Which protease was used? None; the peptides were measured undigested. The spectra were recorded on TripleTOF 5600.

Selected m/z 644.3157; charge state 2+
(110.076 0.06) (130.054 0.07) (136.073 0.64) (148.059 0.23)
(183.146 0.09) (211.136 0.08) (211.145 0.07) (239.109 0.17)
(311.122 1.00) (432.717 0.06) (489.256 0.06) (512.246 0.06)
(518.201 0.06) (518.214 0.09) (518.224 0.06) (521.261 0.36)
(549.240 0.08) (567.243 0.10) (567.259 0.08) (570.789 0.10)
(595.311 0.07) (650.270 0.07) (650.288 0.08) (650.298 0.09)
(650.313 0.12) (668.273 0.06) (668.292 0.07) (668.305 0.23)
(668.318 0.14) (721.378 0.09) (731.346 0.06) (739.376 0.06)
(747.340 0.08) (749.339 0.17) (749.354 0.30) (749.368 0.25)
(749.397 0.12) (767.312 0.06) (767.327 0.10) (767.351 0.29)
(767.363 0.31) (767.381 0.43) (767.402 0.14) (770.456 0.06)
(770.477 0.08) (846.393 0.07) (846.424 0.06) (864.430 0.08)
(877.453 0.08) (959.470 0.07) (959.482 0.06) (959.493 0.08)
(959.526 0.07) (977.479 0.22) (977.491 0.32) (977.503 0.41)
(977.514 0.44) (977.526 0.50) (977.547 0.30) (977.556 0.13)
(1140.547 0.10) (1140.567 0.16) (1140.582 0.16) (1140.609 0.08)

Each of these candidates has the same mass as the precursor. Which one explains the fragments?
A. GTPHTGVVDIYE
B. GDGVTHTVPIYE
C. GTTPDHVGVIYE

It is B, GDGVTHTVPIYE. The b and y ions that match come to 10 for A, 14 for B and 8 for C.

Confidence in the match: high
Peaks accounted for:
- y1-H2O, 130.05
- imm. Y, 136.07
- y1, 148.06
- int(PI-CO), 183.15
- int(PI), 211.15
- y2, 311.12
- b9++, 432.72
- b10++, 489.26
- y4, 521.26
- b6-H2O, 549.24
- b6, 567.26
- b11++, 570.79
- b7-H2O, 650.29
- b7, 668.31
- y6, 721.38
- a8, 739.38
- b8-H2O, 749.35
- b8, 767.36
- b9-H2O, 846.42
- b9, 864.43
- y8, 959.48
- b10-H2O, 959.49
- b10, 977.50
- b11, 1140.57